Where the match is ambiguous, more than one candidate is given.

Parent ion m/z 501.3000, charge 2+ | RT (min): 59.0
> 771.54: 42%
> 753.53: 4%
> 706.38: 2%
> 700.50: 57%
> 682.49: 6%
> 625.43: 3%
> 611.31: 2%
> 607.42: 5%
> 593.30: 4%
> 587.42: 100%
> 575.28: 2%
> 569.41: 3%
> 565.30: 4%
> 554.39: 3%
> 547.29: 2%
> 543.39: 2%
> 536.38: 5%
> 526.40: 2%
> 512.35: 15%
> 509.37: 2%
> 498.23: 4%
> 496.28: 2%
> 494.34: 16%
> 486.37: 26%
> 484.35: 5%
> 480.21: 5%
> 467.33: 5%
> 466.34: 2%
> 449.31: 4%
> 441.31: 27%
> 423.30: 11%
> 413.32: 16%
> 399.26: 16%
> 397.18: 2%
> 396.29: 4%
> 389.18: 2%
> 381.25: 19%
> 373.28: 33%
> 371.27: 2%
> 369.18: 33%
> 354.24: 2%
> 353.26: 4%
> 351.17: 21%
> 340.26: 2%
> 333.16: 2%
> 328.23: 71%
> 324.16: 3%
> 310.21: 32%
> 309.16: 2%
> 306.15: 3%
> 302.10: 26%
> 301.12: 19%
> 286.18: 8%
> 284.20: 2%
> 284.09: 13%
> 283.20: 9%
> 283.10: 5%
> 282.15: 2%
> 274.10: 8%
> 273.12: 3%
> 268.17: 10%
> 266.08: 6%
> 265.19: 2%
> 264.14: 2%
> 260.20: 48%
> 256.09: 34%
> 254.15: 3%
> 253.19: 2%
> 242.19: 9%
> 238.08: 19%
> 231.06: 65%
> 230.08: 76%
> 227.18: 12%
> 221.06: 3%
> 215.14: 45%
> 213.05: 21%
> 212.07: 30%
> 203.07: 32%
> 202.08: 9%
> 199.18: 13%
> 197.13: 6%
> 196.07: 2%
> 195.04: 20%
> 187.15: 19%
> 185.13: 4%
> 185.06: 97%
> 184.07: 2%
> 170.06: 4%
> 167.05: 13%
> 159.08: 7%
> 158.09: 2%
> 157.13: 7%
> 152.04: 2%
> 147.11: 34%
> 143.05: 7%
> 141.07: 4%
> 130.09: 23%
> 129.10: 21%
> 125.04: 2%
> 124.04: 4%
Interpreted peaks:
y1+ 147.11
y2+ 260.20
y3+ 373.28
y4+ 486.37
y5+ 587.42
y6+ 700.50
y7+ 771.54
b2+ 231.06
b3+ 302.10
y1-H2O+ 129.10
y1-NH3+ 130.09
y2-H2O+ 242.19
y5-H2O+ 569.41
y6-H2O+ 682.49
y7-H2O+ 753.53
b2-H2O+ 213.05
b3-H2O+ 284.09
b4-H2O+ 397.18
b5-H2O+ 498.23
b6-H2O+ 611.31
a2+ 203.07
a3+ 274.10
int ALT-H2O 268.17
int ALT 286.18
int LTL-H2O 310.21
int LTL 328.23
int LLI 340.26
int ALTL 399.26
int LTLL 441.31
Leading candidate: DN[+0.9840]ALTLLIK 99%
Monoisotopic mass: 1000.5805 Da
Precursor mass error: +5.0 ppm
Protein's organism: Homo sapiens
Measured neutral mass: 1000.585 Da
Residues the ladder does not order: D1-N2

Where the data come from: Organism of origin: Homo sapiens. Proteins were proteolysed with trypsin. Ion dissociation was performed by HCD.